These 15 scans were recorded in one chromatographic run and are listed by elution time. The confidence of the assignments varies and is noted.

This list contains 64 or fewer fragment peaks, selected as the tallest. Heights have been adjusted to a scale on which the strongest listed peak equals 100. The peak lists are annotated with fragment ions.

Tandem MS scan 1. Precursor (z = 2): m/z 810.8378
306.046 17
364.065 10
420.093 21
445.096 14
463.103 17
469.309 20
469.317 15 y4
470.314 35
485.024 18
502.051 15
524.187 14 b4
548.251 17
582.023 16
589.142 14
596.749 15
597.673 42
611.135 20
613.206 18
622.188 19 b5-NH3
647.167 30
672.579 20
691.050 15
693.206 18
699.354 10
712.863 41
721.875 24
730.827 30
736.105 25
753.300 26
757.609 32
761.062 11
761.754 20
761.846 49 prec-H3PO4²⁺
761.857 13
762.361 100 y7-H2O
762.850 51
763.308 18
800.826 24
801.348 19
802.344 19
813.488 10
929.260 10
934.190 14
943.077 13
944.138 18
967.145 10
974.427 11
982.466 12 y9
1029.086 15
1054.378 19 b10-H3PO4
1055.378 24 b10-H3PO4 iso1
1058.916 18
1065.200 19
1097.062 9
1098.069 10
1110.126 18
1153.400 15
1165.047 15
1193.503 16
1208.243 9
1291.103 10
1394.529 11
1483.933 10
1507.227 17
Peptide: RAS[Phospho]EDTTSGS[Phospho]PPKK (toss-up); else RAS[Phospho]EDTTS[Phospho]GSPPKK (long shot); else RAS[Phospho]EDT[Phospho]TSGSPPKK (long shot)

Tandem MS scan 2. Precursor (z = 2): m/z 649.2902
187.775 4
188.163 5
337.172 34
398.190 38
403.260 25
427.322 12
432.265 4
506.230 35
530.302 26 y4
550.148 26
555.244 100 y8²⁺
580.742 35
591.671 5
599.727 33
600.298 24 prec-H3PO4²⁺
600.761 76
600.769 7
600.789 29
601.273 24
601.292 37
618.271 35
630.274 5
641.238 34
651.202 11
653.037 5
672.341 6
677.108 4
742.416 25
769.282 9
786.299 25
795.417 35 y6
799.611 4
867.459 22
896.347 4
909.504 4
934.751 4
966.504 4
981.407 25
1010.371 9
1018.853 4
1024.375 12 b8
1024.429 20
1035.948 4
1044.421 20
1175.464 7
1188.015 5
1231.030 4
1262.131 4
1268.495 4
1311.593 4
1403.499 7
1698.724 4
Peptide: TSY[Phospho]AQHQQVR (toss-up); else TS[Phospho]YAQHQQVR (long shot); else T[Phospho]SYAQHQQVR (long shot)

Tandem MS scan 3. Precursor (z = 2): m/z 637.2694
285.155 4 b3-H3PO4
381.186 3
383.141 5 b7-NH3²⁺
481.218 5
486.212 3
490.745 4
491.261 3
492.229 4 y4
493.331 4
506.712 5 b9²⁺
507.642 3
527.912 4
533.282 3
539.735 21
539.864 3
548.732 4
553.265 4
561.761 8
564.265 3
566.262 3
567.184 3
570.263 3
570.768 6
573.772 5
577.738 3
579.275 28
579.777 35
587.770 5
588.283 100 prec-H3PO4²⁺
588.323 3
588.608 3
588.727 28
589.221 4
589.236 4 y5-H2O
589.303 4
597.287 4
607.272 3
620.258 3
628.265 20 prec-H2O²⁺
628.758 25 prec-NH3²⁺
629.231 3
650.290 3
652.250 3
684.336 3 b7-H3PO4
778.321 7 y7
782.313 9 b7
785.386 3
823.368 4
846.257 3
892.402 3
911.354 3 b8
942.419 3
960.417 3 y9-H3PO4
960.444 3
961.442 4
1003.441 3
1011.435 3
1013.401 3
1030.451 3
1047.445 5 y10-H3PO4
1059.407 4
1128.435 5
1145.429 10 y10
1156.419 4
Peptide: KSS[Phospho]LGNDETDK (likely); else KS[Phospho]SLGNDETDK (long shot)

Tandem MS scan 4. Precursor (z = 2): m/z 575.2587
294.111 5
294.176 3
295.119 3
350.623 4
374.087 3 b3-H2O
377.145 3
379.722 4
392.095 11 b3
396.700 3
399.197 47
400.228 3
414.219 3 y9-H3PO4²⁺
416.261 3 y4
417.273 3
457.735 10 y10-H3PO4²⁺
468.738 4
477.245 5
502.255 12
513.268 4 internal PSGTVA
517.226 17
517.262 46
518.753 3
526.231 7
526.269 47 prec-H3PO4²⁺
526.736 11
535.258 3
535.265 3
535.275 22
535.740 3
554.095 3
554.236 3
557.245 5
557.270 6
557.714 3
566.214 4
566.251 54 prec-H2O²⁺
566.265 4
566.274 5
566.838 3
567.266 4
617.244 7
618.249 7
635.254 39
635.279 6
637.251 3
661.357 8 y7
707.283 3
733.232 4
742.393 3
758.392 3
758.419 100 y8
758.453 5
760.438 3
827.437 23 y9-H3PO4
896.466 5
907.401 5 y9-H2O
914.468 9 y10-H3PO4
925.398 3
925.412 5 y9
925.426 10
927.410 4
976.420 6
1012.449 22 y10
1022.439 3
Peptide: HSS[Phospho]PSGTVAAR (near certain)
Mods: phosphorylation on S3 | Formula: C43H73N16O19P | Error: +4.6 ppm

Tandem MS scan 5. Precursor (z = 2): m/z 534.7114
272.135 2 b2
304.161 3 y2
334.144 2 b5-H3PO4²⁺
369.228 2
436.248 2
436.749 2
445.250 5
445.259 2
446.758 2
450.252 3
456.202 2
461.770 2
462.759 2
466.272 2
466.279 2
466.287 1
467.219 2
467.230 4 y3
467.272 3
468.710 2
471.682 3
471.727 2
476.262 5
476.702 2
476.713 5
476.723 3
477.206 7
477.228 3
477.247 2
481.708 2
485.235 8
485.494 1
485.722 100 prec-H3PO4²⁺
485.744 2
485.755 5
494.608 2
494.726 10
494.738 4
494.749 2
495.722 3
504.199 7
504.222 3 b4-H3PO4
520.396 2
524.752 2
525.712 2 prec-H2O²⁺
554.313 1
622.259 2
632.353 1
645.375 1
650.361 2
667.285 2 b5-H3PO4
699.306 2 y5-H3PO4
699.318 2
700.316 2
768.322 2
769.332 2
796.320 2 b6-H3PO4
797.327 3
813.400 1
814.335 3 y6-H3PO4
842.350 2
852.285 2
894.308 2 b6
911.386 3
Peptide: RDYS[Phospho]YER (very likely)
Mods: phosphorylation on S4 | Formula: C42H62N13O18P | Error: +0.8 ppm

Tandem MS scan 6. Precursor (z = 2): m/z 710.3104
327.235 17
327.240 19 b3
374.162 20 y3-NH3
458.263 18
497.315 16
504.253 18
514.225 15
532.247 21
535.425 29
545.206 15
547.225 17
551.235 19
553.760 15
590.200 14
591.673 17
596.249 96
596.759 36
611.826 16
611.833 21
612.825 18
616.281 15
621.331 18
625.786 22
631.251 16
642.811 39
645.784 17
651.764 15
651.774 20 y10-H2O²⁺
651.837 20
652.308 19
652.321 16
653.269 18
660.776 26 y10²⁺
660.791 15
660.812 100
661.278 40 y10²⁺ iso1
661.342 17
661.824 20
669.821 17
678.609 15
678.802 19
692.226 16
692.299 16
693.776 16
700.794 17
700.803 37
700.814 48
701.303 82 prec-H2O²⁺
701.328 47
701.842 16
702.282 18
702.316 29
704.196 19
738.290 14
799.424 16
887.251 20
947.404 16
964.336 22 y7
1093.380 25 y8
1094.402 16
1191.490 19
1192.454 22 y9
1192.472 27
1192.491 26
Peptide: VKVETY[Phospho]NDESR (very likely)
Mods: phosphorylation on Y6 | Formula: C56H91N16O25P | Error: -1.2 ppm

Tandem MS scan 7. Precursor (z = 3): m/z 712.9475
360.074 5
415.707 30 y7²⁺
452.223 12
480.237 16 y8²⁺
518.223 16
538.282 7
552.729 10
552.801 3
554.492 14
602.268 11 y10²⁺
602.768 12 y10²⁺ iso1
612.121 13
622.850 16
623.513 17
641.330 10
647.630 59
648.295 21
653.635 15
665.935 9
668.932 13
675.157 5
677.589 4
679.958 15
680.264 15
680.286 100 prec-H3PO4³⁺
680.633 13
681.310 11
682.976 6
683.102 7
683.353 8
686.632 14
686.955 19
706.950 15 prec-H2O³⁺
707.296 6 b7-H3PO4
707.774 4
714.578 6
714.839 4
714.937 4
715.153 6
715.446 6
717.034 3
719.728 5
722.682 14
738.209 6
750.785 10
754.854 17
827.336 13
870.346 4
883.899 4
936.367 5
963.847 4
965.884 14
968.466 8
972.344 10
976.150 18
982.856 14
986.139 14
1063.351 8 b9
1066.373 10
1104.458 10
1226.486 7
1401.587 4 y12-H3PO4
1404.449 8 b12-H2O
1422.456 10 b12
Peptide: AS[Phospho]VRGSS[Phospho]EEDEDARTPDR (toss-up); else ASVRGS[Phospho]S[Phospho]EEDEDARTPDR (long shot); else AS[Phospho]VRGS[Phospho]SEEDEDARTPDR (long shot)

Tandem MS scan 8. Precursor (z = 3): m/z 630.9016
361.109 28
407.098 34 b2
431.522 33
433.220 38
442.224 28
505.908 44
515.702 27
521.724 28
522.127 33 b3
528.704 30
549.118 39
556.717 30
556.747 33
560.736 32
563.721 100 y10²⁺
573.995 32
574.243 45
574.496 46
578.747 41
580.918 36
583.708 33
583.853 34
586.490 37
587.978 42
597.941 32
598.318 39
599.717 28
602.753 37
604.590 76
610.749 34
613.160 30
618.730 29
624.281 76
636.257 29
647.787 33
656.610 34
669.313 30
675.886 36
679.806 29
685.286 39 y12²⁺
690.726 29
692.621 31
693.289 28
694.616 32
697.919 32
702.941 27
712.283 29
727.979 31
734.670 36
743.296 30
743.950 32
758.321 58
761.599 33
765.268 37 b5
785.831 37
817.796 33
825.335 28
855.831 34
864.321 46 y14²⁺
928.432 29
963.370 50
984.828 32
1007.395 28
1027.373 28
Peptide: YY[Phospho]DSRPGGY[Phospho]GYGYGR (toss-up); else YY[Phospho]DSRPGGYGY[Phospho]GYGR (long shot); else YY[Phospho]DSRPGGYGYGY[Phospho]GR (long shot)

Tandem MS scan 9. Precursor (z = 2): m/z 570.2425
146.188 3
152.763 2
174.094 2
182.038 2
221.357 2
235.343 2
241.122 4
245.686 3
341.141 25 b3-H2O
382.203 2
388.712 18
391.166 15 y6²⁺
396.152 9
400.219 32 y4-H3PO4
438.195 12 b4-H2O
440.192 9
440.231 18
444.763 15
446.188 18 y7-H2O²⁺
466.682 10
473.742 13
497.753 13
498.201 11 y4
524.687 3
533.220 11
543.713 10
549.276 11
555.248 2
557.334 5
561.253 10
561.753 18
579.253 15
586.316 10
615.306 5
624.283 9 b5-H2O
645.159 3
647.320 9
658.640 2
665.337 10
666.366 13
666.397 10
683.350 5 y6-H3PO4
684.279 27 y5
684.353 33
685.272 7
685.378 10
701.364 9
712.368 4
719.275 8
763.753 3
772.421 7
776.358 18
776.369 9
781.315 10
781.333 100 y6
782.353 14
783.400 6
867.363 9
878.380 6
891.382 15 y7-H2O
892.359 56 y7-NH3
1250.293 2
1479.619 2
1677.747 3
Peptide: ETQPWSS[Phospho]PK (likely); else ETQPWS[Phospho]SPK (long shot)

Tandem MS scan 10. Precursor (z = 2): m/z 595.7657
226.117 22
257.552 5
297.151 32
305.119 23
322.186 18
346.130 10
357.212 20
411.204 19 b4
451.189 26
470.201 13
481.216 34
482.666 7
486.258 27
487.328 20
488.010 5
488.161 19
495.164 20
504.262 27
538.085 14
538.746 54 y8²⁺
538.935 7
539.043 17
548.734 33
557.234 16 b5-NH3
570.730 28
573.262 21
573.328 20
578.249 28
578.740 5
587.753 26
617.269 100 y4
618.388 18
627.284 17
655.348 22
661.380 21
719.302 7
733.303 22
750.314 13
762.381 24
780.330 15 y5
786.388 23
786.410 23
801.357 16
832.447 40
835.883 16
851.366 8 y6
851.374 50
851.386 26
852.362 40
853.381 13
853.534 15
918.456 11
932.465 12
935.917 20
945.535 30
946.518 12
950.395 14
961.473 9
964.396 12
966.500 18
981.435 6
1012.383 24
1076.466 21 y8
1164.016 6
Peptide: NPQAYLNY[Phospho]K (near certain)
Mods: phosphorylation on Y8 | Formula: C51H76N13O18P | Error: -0.0 ppm

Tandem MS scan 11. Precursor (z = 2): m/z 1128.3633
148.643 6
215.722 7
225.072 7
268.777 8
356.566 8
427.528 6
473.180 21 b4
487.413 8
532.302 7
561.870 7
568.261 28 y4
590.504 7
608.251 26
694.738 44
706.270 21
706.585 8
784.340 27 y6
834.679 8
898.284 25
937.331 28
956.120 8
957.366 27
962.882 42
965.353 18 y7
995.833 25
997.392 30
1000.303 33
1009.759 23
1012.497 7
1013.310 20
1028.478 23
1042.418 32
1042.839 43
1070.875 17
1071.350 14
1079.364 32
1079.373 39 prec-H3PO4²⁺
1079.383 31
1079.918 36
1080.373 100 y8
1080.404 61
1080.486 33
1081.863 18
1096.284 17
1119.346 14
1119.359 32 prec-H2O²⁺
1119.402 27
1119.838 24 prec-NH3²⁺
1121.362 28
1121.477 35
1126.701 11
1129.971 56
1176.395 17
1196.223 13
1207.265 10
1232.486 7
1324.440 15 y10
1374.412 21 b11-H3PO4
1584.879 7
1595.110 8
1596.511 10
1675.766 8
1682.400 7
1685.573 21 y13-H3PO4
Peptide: GDNWYS[Phospho]EDEDT[Phospho]DTEEYK (long shot); else GDNWY[Phospho]SEDEDT[Phospho]DTEEYK (long shot); else GDNWYS[Phospho]EDEDTDT[Phospho]EEYK (long shot); else GDNWY[Phospho]SEDEDTDT[Phospho]EEYK (long shot)

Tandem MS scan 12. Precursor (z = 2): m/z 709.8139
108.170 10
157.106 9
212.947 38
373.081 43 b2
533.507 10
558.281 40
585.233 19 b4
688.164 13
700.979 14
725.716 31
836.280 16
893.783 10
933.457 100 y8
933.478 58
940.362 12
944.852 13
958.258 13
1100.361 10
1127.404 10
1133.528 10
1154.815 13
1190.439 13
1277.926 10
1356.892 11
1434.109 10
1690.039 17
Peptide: Y[Phospho]ELVTELNDSR (very likely)
Mods: phosphorylation on Y1 | Formula: C57H92N15O25P | Error: +0.4 ppm

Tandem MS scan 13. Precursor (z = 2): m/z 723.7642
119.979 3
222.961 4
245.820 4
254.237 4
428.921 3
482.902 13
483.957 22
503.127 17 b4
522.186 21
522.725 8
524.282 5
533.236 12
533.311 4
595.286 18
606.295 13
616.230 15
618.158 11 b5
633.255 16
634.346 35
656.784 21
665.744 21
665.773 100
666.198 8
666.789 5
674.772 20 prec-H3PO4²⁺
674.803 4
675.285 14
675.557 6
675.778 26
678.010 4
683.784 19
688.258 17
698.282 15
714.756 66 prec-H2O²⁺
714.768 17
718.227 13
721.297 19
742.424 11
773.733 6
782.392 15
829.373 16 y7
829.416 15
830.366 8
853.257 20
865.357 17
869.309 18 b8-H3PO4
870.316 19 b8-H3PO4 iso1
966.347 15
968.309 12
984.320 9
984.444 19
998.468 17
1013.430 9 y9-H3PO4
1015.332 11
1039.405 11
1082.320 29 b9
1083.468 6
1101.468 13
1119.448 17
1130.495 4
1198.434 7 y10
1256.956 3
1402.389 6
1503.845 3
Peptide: [Gln->pyro-Glu]-QHSS[Phospho]DSFDDAFK (likely); else [Gln->pyro-Glu]-QHS[Phospho]SDSFDDAFK (long shot)

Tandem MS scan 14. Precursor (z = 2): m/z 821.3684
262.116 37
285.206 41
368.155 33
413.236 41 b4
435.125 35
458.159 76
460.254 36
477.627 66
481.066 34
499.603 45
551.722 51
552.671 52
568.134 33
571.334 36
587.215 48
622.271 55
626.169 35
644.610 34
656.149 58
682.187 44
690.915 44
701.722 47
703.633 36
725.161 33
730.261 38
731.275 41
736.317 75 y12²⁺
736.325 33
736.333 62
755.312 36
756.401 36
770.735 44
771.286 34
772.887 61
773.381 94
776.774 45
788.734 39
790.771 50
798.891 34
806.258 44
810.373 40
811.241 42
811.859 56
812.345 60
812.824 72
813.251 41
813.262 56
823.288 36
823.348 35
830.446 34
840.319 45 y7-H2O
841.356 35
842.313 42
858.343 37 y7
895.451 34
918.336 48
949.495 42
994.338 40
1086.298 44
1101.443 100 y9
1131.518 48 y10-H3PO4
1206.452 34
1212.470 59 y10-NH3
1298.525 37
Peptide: GILEQGWQADS[Phospho]TTR (likely); else GILEQGWQADST[Phospho]TR (long shot); else GILEQGWQADSTT[Phospho]R (long shot)

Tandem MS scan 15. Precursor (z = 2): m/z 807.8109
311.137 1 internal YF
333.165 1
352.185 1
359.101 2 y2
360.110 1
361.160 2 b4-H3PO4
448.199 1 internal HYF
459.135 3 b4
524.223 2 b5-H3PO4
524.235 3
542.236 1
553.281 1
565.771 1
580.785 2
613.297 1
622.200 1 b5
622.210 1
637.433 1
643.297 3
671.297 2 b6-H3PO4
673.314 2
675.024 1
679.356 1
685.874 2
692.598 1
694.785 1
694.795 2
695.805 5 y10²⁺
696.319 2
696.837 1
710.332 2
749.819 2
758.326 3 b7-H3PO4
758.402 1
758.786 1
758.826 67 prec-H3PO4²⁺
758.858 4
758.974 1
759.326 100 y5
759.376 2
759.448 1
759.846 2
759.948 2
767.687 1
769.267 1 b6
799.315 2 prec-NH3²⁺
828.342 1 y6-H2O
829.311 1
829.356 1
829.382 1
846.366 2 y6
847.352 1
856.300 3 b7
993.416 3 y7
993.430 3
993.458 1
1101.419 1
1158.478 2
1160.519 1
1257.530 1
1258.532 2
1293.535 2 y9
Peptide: GS[Phospho]PHYFSPFRPY[Phospho] (near certain)
Mods: phosphorylation on S2 and phosphorylation on Y12 | Formula: C71H93N17O23P2 | Error: -2.0 ppm

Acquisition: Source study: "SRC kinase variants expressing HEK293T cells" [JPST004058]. Sample origin: Homo sapiens. HEK293T cells expressing GFP-fused SRC kinase domain variants were compared with GFP-only control cells. Phosphopeptides were enriched and analysed by phosphoproteomics to study the effects of the variants. Conditions of this sample: strain: HEK293T; material: cell lysate; extract: TiO2 phosphopeptide enrichment. The enzyme used for digestion was trypsin.